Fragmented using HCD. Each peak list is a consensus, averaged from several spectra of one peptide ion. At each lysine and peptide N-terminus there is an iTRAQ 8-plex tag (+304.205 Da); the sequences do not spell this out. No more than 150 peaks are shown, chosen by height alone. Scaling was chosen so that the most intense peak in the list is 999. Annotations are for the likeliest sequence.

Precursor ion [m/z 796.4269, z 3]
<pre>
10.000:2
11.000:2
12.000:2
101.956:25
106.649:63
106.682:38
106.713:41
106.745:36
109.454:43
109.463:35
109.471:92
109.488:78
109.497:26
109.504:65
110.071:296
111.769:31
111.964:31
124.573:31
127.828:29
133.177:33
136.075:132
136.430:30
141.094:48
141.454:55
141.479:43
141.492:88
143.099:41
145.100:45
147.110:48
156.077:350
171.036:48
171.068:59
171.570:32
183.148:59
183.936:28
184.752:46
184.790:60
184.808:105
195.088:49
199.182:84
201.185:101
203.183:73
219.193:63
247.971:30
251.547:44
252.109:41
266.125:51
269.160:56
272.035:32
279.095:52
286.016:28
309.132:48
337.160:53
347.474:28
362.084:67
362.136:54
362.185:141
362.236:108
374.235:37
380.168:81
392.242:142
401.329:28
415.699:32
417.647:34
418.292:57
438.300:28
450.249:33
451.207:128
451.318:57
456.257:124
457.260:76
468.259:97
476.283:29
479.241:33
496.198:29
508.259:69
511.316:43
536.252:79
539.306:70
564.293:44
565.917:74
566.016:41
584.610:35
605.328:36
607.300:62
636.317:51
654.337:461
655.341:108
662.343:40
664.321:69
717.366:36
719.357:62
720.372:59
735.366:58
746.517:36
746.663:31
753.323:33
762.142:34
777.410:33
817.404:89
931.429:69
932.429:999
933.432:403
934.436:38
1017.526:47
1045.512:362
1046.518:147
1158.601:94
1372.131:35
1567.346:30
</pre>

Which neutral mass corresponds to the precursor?
Using (m/z − 1.00728) × 3, the mass is 2386.259 Da.

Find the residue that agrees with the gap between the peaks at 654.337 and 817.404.
A gap of 163.067 fits tyrosine (Y), residue mass 163.063.

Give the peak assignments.
b5 = 932.429; b3 = 654.337; b5 13C = 933.432; b6 = 1045.512; y1 = 156.077; Imm-H = 110.071; b6 13C = 1046.518; b1 = 392.242; Imm-Y = 136.075; b3 13C = 655.341; y5 = 468.259; b7 = 1158.601; b4 = 817.404; b2 = 539.306; y8 = 719.357; y2 = 269.160; HGAA internal = 337.160; DY internal = 279.095; b3-H2O = 636.317; HGA internal = 266.125; GH internal = 195.088; GGHG internal = 309.132; a6 = 1017.526; a2 = 511.316; GGH internal = 252.109; y7 = 662.343; b5 13C2 = 934.436

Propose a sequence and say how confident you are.
1. SFDYDLIIIGAGVGGHGAALH (near certain)